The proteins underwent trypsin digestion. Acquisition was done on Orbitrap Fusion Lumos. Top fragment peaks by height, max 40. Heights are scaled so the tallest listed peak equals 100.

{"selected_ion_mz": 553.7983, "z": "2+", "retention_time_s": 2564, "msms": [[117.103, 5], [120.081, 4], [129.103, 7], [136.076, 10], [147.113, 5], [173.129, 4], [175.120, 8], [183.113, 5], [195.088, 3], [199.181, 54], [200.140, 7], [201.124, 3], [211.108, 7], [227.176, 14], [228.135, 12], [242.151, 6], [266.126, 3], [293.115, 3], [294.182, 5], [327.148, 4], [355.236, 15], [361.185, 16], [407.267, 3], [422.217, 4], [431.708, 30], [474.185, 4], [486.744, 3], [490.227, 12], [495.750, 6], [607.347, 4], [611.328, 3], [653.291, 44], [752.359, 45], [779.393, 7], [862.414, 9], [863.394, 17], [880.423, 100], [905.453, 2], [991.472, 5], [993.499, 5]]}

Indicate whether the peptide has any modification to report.
The answer is no.

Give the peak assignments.
y1 +R (175.12), y3 +GE (361.19), y4 +E (490.23), y5 +Y (653.29), y5^2+ (327.15), y6 +V (752.36), y7 +Q (880.42), y8 +I (993.50), b2 +LI (227.18), b3 +Q (355.24), y7-18 (862.41), y7-17 (863.39), y7-18^2+ (431.71), a2 (199.18), int QV-28 (200.14), int QV (228.14), int IQ (242.15), int YE (293.12), immonium Y (136.08)

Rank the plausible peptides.
LIQVYEGER
Probability correct: 99%
Close rivals: none found

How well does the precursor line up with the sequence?
Computed m/z 553.7957, giving +4.8 ppm error.

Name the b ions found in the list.
b2 and b3.